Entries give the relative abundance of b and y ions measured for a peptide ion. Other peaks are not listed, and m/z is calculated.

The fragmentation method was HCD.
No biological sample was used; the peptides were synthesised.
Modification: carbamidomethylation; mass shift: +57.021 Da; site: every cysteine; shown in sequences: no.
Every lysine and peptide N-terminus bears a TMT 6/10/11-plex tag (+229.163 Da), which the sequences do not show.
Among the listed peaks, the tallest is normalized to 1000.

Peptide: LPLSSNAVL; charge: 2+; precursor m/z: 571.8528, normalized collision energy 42
343.254 / 1000 "b1"
553.391 / 770 "b3"
841.498 / 510 "b6"
727.455 / 390 "b5"
640.423 / 380 "b4"
912.535 / 160 "b7"
231.170 / 130 "y2"
440.307 / 100 "b2"
132.102 / 80 "y1"

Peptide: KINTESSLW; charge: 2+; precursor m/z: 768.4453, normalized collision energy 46
522.826 / 1000 "b5++"
587.428 / 770 "b1"
205.097 / 380 "y1"
458.305 / 370 "b4++"
566.342 / 320 "b6++"
814.555 / 300 "b3"
700.512 / 150 "b2"
1044.645 / 150 "b5"
915.603 / 120 "b4"
1131.677 / 80 "b6"
318.181 / 60 "y2"

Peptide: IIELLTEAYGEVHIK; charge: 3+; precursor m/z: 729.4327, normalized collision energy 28
376.276 / 1000 "y1"
489.360 / 910 "y2"
626.419 / 900 "y3"
849.469 / 840 "b13++"
313.713 / 830 "y3++"
906.011 / 570 "b14++"
363.247 / 330 "y4++"
1112.676 / 310 "b8"
911.551 / 300 "y6"
725.487 / 180 "y4"
811.549 / 180 "b5"
537.811 / 170 "y7++"
912.597 / 160 "b6"
1560.872 / 150 "b12"
698.465 / 140 "b4"
456.279 / 130 "y6++"
1461.804 / 130 "b11"
343.254 / 110 "b1"
573.329 / 110 "y8++"
1074.615 / 110 "y7"
1275.740 / 110 "b9"

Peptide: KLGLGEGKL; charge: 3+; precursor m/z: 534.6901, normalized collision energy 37
379.270 / 1000 "b3++"
732.445 / 820 "y5"
546.381 / 700 "y3"
294.218 / 560 "b1++"
528.845 / 550 "b6++"
435.812 / 480 "b4++"
902.551 / 450 "y7"
350.760 / 320 "b2++"
464.323 / 310 "b5++"
1015.635 / 280 "y8"
587.428 / 250 "b1"
675.424 / 170 "y4"
845.529 / 160 "y6"
557.355 / 150 "b7++"
757.534 / 130 "b3"
489.360 / 90 "y2"
870.618 / 80 "b4"
700.512 / 60 "b2"
1056.682 / 60 "b6"
927.639 / 40 "b5"
1113.703 / 40 "b7"
132.102 / 20 "y1"

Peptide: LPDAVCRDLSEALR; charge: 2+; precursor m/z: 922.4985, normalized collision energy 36
645.335 / 1000 "y11++"
343.254 / 730 "b1"
175.119 / 540 "y1"
688.399 / 500 "y6"
555.334 / 410 "b3"
359.240 / 270 "y3"
1156.598 / 260 "b8"
1485.757 / 220 "b11"
751.375 / 210 "y13++"
835.443 / 200 "b13++"
1669.878 / 180 "b13"
803.426 / 170 "y7"
1289.663 / 170 "y11"
743.382 / 130 "b11++"
778.901 / 110 "b12++"
578.803 / 80 "b8++"
725.440 / 80 "b5"
626.371 / 70 "b4"
1501.743 / 70 "y13"
575.315 / 60 "y5"

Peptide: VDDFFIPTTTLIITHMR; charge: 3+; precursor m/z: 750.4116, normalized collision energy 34
853.429 / 1000 "b5"
966.513 / 740 "b6"
706.361 / 530 "b4"
1283.714 / 490 "y11"
770.434 / 360 "y6"
657.350 / 330 "y5"
642.361 / 220 "y11++"
559.292 / 190 "b3"
883.518 / 170 "y7"
544.266 / 160 "y4"
984.566 / 140 "y8"
1085.614 / 140 "y9"
1186.661 / 90 "y10"
443.218 / 60 "y3"
306.159 / 40 "y2"
175.119 / 30 "y1"
442.263 / 30 "y7++"
543.310 / 30 "y9++"
444.266 / 20 "b2"
1164.614 / 20 "b8"
329.179 / 10 "y5++"
329.239 / 10 "b1"
385.721 / 10 "y6++"
492.787 / 10 "y8++"
593.834 / 10 "y10++"
698.903 / 10 "y12++"
772.437 / 10 "y13++"

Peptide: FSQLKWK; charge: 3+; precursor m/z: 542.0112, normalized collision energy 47
376.276 / 1000 "y1"
562.355 / 910 "y2"
592.329 / 840 "b3"
377.239 / 570 "b1"
464.271 / 480 "b2"
705.413 / 400 "b4"
531.839 / 130 "b5++"
624.397 / 100 "y6++"
516.852 / 70 "y4++"
919.613 / 70 "y3"
460.310 / 60 "y3++"

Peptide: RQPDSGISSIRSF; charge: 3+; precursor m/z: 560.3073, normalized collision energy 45
363.708 / 1000 "b4++"
696.367 / 460 "y6"
435.735 / 240 "b6++"
386.271 / 230 "b1"
535.793 / 230 "b8++"
953.505 / 220 "y9"
166.086 / 190 "y1"
193.639 / 190 "b1++"
579.309 / 190 "b9++"
257.669 / 140 "b2++"
609.336 / 140 "y5"
492.277 / 130 "b7++"
522.303 / 120 "y4"
253.118 / 100 "y2"
409.219 / 90 "y3"
866.473 / 90 "y8"
870.463 / 70 "b6"
306.195 / 60 "b3++"
407.224 / 60 "b5++"
809.452 / 60 "y7"
726.410 / 50 "b4"
1165.585 / 50 "y11"
635.851 / 40 "b10++"
1068.532 / 30 "y10"
514.330 / 20 "b2"
611.383 / 20 "b3"
1157.611 / 20 "b9"
983.547 / 10 "b7"

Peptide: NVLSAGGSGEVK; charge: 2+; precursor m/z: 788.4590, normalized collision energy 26
556.366 / 1000 "b3"
443.282 / 940 "b2"
1020.552 / 850 "y9"
862.483 / 720 "y7"
376.276 / 710 "y1"
1133.636 / 630 "y10"
344.213 / 540 "b1"
643.398 / 480 "b4"
475.344 / 420 "y2"
714.435 / 420 "b5"
933.520 / 420 "y8"
1101.574 / 310 "b10"
1200.642 / 280 "b11"
1232.705 / 240 "y11"
771.456 / 230 "b6"
805.462 / 210 "y6"
661.408 / 190 "y4"
748.440 / 150 "y5"
915.510 / 140 "b8"
828.478 / 110 "b7"
972.531 / 50 "b9"
604.387 / 40 "y3"